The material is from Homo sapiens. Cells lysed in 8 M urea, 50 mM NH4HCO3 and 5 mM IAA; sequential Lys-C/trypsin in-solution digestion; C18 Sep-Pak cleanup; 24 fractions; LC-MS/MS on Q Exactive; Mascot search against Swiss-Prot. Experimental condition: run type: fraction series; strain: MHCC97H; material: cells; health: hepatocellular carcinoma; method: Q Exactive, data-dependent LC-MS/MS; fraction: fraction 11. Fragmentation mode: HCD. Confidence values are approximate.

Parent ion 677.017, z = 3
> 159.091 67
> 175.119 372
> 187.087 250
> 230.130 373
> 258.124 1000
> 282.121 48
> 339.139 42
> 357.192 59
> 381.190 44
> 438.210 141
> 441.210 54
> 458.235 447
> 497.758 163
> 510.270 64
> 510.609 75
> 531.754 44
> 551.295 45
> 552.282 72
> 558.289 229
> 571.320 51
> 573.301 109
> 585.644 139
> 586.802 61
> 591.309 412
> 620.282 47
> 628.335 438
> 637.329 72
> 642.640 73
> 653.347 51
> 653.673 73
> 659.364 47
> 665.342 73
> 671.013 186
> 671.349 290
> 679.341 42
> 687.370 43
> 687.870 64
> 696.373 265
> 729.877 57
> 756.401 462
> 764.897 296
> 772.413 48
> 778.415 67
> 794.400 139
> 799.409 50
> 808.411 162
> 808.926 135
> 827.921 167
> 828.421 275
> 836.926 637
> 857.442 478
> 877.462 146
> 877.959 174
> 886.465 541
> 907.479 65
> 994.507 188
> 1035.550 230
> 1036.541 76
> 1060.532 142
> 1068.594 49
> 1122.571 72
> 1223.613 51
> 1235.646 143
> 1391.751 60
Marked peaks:
immonium W: 159.091
y1: 175.119
a2: 230.130
b2: 258.124
internal-GSH: 282.121
internal-GSHG: 339.139
b3: 357.192
internal-VGSH: 381.190
y4-NH3: 441.210
y4: 458.235
y9²⁺: 497.758
y16³⁺: 558.289
y5: 571.320
b11²⁺: 586.802
y17³⁺: 591.309
y6: 628.335
b12²⁺: 637.329
precursor-H2O³⁺: 671.013
precursor-NH3³⁺: 671.349
y13-H2O²⁺: 687.370
y13-NH3²⁺: 687.870
y13²⁺: 696.373
b14²⁺: 729.877
y7: 756.401
y14²⁺: 764.897
b8: 794.400
y15-H2O²⁺: 799.409
y15²⁺: 808.411
y16-H2O²⁺: 827.921
y16-NH3²⁺: 828.421
y16²⁺: 836.926
y8: 857.442
y17-H2O²⁺: 877.462
y17-NH3²⁺: 877.959
y17²⁺: 886.465
b9: 907.479
y9: 994.507
b10: 1035.550
y10: 1122.571
y11: 1235.646
y13: 1391.751
Peptide: AWVGSHGVLQHTQGLPADR
Match probability: 99%
Elemental formula: C89H137N29O26
Monoisotopic mass: 2028.0290 Da
Protein: Thyroid receptor-interacting protein 6 (TRIP6, Q15654)
Protein positions: 67-85
Taxon: Homo sapiens